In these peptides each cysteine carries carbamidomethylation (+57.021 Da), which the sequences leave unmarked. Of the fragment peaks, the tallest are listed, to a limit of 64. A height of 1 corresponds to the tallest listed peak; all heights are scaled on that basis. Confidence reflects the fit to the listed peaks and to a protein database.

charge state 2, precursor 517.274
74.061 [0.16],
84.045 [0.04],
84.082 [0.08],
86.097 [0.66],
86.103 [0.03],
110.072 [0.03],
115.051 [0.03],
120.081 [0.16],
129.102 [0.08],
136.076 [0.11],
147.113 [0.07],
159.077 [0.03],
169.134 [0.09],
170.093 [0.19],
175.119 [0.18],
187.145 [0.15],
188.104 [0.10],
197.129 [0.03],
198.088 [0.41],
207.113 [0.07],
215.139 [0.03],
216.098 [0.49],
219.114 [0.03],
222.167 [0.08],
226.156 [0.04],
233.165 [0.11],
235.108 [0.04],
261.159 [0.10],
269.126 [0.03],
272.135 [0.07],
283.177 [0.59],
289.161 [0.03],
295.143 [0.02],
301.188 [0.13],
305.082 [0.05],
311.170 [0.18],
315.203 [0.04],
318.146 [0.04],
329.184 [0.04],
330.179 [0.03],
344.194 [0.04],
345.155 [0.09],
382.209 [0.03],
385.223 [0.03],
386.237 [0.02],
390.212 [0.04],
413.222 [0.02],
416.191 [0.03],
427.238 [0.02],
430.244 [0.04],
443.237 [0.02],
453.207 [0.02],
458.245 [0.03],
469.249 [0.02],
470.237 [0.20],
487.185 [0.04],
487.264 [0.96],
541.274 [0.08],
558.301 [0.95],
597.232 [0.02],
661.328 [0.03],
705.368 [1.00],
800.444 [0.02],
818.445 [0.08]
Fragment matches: y1+ +R 175.119, y2+ +N 289.161, y3+ +T 390.212, y4+ +P 487.264, y5+ +A 558.301, y6+ +F 705.368, b2+ +GG 115.051, b3+ +T 216.098, b4+ +L 329.184, y2-NH3+ 272.135, y4-H2O+ 469.249, y4-NH3+ 470.237, y5-NH3+ 541.274, y7-H2O+ 800.444, b3-H2O+ 198.088, b4-H2O+ 311.170, b5-H2O+ 458.245, a3+ 188.104, a4+ 301.188, int. GT 159.077, int. TL-CO 187.145, int. TL-H2O 197.129, int. TL 215.139, int. FA 219.114, int. LF-CO 233.165, int. LF 261.159, immonium T 74.061, immonium L/I 86.097, immonium F 120.081
Top hit: GGTLFAPTNR, 0.99
Modified residues: none; Molecular formula: C45H72N14O14; Theoretical neutral mass: 1032.5352 Da; Cleavages seen: 8 of 9; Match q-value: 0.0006; Protein's organism: Sordaria macrospora; Neutral mass: 1032.533 Da

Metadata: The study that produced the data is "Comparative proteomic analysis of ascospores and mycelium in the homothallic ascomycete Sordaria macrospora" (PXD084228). The sample was obtained from Sordaria macrospora. Sample details: genotype: wild type; medium: SWG medium. Enzyme used for proteolysis: trypsin. Fragment spectra were generated by HCD and measured on Q Exactive HF.